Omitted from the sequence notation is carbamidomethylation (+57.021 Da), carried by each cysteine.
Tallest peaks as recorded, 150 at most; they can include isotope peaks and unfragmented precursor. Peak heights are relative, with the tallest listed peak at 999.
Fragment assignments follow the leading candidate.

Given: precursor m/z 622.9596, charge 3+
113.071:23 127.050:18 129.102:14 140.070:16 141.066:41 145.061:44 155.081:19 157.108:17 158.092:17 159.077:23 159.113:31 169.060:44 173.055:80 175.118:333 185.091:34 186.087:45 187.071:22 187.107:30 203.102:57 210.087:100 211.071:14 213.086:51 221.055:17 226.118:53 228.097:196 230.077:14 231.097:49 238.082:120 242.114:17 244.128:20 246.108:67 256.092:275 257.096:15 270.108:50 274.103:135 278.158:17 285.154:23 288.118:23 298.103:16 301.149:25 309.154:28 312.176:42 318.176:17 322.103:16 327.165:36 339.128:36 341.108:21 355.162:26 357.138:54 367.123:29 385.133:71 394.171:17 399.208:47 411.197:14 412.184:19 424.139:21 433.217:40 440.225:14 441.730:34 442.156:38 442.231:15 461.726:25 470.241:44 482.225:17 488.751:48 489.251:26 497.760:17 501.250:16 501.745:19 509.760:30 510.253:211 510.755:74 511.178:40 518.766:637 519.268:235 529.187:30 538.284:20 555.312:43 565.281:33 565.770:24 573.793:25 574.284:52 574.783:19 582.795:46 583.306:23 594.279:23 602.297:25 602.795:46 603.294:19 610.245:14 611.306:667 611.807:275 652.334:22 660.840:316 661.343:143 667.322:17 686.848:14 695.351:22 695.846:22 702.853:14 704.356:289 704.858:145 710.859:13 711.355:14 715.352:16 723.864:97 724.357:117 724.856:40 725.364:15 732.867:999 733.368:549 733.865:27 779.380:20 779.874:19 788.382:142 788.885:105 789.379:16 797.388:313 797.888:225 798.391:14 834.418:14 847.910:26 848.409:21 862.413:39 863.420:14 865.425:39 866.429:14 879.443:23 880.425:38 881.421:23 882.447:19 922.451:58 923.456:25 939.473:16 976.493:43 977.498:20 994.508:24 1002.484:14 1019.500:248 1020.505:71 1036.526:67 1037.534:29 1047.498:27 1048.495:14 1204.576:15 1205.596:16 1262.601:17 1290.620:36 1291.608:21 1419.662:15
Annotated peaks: y1+ +R (175.118) | y2+ +H (312.176) | y3+ +S (399.208) | y4+ +R (555.312) | y4++ (278.158) | y7+ +PTE (882.447) | y7++ (441.730) | y8+ +G (939.473) | y8++ (470.241) | y9+ +P (1036.526) | y9++ (518.766) | y10++ +Q (582.795) | y11++ +G (611.306) | y12++ +V (660.840) | y13++ +S (704.356) | y14++ +G (732.867) | y15++ +E (797.388) | y16++ +T (847.910) | b2+ +DG (173.055) | b3+ +T (274.103) | y1-H2O+ (157.108) | y1-NH3+ (158.092) | y4-NH3+ (538.284) | y5-NH3+ (667.322) | y7-NH3+ (865.425) | y7-NH3++ (433.217) | y8-NH3+ (922.451) | y8-NH3++ (461.726) | y9-NH3+ (1019.500) | y9-H2O++ (509.760) | y9-NH3++ (510.253) | y10-H2O++ (573.793) | y10-NH3++ (574.284) | y11-NH3+ (1204.576) | y11-H2O++ (602.297) | y11-NH3++ (602.795) | y13-H2O++ (695.351) | y14-H2O++ (723.864) | y14-NH3++ (724.357) | y15-H2O++ (788.382) | b3-H2O+ (256.092) | b4-H2O+ (385.133) | b5-H2O+ (442.156) | b6-H2O+ (529.187) | a2+ (145.061) | a3+ (246.108) | int GT-H2O (141.066) | int PG (155.081) | int GT (159.077) | int SV-CO (159.113) | int EG-H2O (169.060) | int GQ (186.087) | int EG (187.071) | int SV (187.107) | int TE-CO (203.102) | int TE-H2O (213.086) | int QP (226.118) | int TE (231.097) | int GSV (244.128) | int GTE-H2O (270.108) | int VGQ (285.154) | int GTE (288.118) | int GSVG (301.149) | int PGPTE (482.225) | b3-H2O+ 13C (257.096) | y7++ 13C (442.231) | y9-NH3++ 13C (510.755) | y9++ 13C (519.268) | y10-NH3++ 13C (574.783) | y11-NH3++ 13C (603.294) | y11++ 13C (611.807) | y12++ 13C (661.343) | y13-H2O++ 13C (695.846) | y13++ 13C (704.858) | y14-NH3++ 13C (724.856) | y14-NH3++ 13C2 (725.364) | y14++ 13C (733.368) | y14++ 13C2 (733.865) | y15-H2O++ 13C (788.885) | y15++ 13C (797.888) | y15++ 13C2 (798.391) | y16++ 13C (848.409) | y7-NH3+ 13C (866.429) | y8-NH3+ 13C (923.456) | y9-NH3+ 13C (1020.505) | y9+ 13C (1037.534)
Candidates:
#1 DGTEGSVGQPGPTERSHR - 99%
PTMs: none
Error: -2.5 ppm
Matched intensity: 83%
Backbone bonds with an ion: 14 of 17

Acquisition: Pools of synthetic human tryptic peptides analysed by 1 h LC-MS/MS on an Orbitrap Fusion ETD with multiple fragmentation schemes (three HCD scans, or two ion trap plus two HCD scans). Experimental condition: run type: standard. These are HCD spectra. No biological sample was used; the peptides were synthesised.